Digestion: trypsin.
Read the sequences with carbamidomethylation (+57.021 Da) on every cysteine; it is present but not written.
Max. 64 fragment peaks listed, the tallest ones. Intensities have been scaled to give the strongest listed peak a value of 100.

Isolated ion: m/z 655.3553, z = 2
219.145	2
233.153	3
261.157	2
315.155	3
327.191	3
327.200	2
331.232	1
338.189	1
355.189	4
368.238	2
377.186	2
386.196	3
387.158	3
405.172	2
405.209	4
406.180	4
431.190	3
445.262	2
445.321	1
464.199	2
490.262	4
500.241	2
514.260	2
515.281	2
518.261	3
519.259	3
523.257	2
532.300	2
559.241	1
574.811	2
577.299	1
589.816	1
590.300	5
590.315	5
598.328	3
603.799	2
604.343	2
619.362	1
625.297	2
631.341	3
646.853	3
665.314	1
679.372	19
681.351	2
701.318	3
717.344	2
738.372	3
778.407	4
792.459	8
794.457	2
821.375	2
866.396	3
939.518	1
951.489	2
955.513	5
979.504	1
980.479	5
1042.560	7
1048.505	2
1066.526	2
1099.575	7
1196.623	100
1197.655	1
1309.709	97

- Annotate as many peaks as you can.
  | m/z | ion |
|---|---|
| 331.232 | y3 +IAK |
| 532.300 | y5 +SN |
| 679.372 | y6 +F |
| 792.459 | y7 +L |
| 955.513 | y8 +Y |
| 1042.560 | y9 +S |
| 1099.575 | y10 +G |
| 1196.623 | y11 +P |
| 355.189 | b4 |
| 518.261 | b5 +Y |
| 631.341 | b6 +L |
| 778.407 | b7 +F |
| 979.504 | b9 +SN |
| 515.281 | y5-NH3 |
| 589.816 | y11-H2O²⁺ |
| 590.300 | y11-NH3²⁺ |
| 500.241 | b5-H2O |
| 327.200 | a4 |
| 490.262 | a5 |
| 951.489 | a9 |
| 646.853 | precursor-NH3²⁺ |
| 1309.709 | precursor |
| 261.157 | int(LF) |
| 405.172 | int(PGSY) |

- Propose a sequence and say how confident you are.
    LPGSYLFSNIAK [99%]

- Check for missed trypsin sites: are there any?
  No.

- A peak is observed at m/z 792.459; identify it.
  That's y7 at m/z 792.459, in other words the last 7 residues (LFSNIAK), charge 1+.

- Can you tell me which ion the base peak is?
  Ion: y11. m/z: 1196.623. Corresponds to the last 11 residues (PGSYLFSNIAK), charge 1+.